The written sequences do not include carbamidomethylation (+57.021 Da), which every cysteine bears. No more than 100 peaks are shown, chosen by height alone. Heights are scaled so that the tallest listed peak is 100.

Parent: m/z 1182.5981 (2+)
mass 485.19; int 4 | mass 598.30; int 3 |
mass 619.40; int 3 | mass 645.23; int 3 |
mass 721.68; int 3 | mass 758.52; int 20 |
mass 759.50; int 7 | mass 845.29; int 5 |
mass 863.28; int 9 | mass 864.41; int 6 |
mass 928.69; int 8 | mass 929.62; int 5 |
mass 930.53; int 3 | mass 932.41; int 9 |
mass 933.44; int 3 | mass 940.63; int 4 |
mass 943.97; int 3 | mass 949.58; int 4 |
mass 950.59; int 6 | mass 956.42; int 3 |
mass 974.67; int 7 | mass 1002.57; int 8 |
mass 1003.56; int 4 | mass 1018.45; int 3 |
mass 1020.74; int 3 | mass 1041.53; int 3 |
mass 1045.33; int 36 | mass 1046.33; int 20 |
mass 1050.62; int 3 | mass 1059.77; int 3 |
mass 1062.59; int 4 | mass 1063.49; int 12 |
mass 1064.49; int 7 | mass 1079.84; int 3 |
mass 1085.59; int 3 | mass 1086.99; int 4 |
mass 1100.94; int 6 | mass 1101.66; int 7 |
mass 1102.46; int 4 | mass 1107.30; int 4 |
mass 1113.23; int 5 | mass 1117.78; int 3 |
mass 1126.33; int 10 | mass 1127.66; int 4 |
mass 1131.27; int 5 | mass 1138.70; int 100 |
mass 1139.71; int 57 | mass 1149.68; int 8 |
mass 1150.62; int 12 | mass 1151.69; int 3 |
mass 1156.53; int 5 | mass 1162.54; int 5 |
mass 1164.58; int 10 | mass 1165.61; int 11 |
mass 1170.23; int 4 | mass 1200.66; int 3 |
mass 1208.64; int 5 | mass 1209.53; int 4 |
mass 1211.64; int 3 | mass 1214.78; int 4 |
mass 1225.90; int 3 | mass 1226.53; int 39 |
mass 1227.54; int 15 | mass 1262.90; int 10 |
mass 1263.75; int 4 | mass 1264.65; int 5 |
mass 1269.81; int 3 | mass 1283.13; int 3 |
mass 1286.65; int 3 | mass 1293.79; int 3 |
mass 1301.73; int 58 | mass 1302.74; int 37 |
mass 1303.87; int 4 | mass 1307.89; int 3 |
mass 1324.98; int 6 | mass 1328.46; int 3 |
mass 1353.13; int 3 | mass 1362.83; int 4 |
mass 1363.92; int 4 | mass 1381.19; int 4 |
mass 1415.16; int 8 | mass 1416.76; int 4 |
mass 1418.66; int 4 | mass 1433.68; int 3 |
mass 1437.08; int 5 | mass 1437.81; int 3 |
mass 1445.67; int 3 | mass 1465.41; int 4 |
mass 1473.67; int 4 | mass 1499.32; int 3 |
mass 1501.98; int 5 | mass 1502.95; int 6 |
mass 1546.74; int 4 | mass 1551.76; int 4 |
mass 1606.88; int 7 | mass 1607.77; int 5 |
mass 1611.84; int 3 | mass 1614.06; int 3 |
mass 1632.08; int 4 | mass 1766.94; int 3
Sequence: [Acetyl]-ASSETTDESLYPIAVLIDELR (99%)
Elemental formula: C103H166N24O39 | Monoisotopic mass: 2363.1744 Da | Share of listed intensity explained: 62%
Peaks accounted for: 1138.70 (y(10)) | 1301.73 (y(11)) | 1139.71 (y(10) isotope) | 1226.53 (b(11)) | 1302.74 (y(11) isotope) | 1045.33 (b(10)-H2O) | 758.52 (y(6)) | 1046.33 (b(10)-H2O isotope) | 1227.54 (b(11) isotope) | 1063.49 (b(10)) | 1126.33 (y(20)++) | 932.41 (b(9)-H2O) | 863.28 (b(8)) | 928.69 (y(8)) | 1606.88 (b(15)) | 759.50 (y(6) isotope) | 1064.49 (b(10) isotope) | 950.59 (b(9)) | 864.41 (b(8) isotope) | 929.62 (y(8) isotope) | 845.29 (b(8)-H2O) | 1208.64 (b(11)-H2O) | 1607.77 (b(15) isotope) | 1501.98 (y(13)) | 1209.53 (b(11)-H2O isotope) | 1418.66 (b(13)-H2O) | 933.44 (b(9)-H2O isotope) | 619.40 (b(6)) | 1041.53 (y(9))

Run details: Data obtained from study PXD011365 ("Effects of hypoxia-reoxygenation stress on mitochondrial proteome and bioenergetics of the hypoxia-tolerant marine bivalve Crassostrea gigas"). The sample derives from Magallana gigas. Sample details: material: gill mitochondria; extract: phosphoprotein-enriched mitochondrial proteins. Proteins were proteolysed with trypsin. MS2 resolution: low (0.5 m/z tolerance).